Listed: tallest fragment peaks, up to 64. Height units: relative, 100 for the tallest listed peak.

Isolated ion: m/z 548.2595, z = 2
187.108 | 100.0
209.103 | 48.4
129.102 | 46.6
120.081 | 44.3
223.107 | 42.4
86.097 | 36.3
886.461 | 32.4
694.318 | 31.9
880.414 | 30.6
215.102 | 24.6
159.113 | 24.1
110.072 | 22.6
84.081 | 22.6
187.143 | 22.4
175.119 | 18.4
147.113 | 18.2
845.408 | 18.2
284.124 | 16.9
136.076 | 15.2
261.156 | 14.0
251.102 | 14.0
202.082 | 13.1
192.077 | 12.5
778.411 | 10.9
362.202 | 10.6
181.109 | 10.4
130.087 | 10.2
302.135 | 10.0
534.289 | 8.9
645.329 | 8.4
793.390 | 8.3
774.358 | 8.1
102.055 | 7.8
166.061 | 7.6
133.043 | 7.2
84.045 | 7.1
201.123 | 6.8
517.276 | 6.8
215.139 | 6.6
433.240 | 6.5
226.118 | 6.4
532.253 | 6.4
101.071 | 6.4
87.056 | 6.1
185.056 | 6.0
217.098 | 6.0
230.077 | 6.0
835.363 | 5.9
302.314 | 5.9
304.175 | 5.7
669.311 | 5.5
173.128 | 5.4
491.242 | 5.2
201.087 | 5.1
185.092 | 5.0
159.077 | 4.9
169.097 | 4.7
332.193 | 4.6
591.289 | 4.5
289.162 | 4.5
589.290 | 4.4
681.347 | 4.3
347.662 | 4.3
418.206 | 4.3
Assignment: SYAEQVENR
Conf.: good, 90%
PTMs: none
Formula: C45H70N14O18
Theoretical neutral mass: 1094.4993 Da
Precursor error: +4.7 ppm
Explained intensity: 17%
Bonds covered: 6 of 8
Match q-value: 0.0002
Neutral mass: 1094.504 Da
Residues the ladder does not order: S1-Y2, A3-E4
Fragment ions: y1 175.119, y2 289.162, y3 418.206, y4 517.276, y5 645.329, y7 845.408, b2 251.102, a2 223.107, immonium E-H2O 84.045, immonium N 87.056, immonium Q 101.071, immonium E 102.055, immonium Y 136.076
Likely also present: DVSVC(cam)TATGGK [z=2] - y1 147.113, b2 215.102, y3 261.156, b3 302.135, y4 362.202, y5 433.240, y6 534.289, y7 694.318, y8 793.390, y9 880.414

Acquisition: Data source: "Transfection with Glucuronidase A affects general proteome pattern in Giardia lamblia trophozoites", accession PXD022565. The biological source of the sample is Giardia duodenalis assemblage B. Recorded for this sample: strain: WBC6; material: trophozoites; genotype: wild type (untransfected); medium: modified TYI-S-33. Peptides were produced with trypsin as the protease. Recorded with HCD fragmentation (instrument: Q Exactive HF).